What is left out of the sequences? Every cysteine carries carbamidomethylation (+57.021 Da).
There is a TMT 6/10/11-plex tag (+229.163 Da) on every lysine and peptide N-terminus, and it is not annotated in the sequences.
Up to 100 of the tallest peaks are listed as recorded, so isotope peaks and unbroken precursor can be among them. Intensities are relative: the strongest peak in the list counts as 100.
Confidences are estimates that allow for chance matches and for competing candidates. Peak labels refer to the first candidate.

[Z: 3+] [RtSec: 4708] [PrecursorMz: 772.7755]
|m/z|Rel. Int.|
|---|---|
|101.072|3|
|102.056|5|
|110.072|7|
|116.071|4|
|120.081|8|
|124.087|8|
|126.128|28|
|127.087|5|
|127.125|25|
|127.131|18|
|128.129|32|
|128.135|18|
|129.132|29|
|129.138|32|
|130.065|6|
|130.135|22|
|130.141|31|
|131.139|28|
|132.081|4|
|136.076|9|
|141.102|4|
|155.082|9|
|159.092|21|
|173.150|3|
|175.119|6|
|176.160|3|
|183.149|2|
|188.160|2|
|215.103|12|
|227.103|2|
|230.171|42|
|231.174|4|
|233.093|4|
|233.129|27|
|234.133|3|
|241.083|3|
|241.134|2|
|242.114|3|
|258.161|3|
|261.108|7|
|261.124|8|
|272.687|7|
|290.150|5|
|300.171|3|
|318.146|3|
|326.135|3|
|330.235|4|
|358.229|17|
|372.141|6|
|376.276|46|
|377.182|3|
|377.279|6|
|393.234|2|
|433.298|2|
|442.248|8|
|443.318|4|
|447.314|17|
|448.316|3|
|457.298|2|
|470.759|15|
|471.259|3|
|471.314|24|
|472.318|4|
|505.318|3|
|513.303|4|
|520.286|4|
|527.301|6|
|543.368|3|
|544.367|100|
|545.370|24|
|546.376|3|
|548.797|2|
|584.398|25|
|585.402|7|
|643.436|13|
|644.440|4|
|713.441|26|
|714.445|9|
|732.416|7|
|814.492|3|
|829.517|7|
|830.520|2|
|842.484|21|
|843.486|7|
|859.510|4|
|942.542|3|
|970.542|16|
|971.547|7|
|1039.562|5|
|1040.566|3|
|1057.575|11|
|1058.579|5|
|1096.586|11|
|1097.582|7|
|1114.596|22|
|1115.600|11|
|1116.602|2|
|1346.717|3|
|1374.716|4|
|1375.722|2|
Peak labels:
544.367 → y3
376.276 → y1
230.171 → intact tag
128.129 → reporter ion
129.138 → reporter ion
130.141 → reporter ion
129.132 → reporter ion
131.139 → reporter ion
126.128 → reporter ion
233.129 → PY-CO internal
713.441 → b4
584.398 → b3
127.125 → reporter ion
545.370 → y3 isotope
471.314 → b2
130.135 → reporter ion
1114.596 → b8
842.484 → b5
159.092 → W immonium
128.135 → reporter ion
127.131 → reporter ion
358.229 → b1
447.314 → y2
970.542 → b6
643.436 → y4
1057.575 → b7
1096.586 → b8-H2O
1115.600 → b8 isotope
136.076 → Y immonium
155.082 → GP internal
714.445 → b4 isotope
261.124 → PY internal
585.402 → b3 isotope
1097.582 → b8-H2O isotope
272.687 → y3++
829.517 → y5
843.486 → b5 isotope
971.547 → b6 isotope
377.279 → y1 isotope
1058.579 → b7 isotope
102.056 → E immonium
127.087 → GP-CO internal
1039.562 → b7-H2O
443.318 → a2
1374.716 → b10
472.318 → b2 isotope
231.174 → intact tag isotope
330.235 → a1
644.440 → y4 isotope
942.542 → a6
234.133 → PY-CO internal isotope
546.376 → y3 2nd isotope
814.492 → a5
242.114 → SGP internal
1346.717 → a10
1040.566 → b7-H2O isotope
101.072 → Q immonium
318.146 → GPY internal
448.316 → y2 isotope
300.171 → IW internal
830.520 → y5 isotope
1116.602 → b8 2nd isotope
1375.722 → b10 isotope
Sequence: QIIEEQSGPYIWVPAK 99%
Error: +5.0 ppm; Explained intensity: 84%; Bond coverage: 14 of 15; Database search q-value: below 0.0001; Taxon: Mus musculus; Neutral mass: 2315.305 Da; Order not fixed by the main ion series: P9-Y10

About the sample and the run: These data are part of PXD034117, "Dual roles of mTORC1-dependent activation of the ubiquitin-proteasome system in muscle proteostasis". Sampled organism(s): Mus musculus. Conditions of this sample: material: skeletal muscle. Digestion protease: trypsin. Data acquired on Q Exactive HF.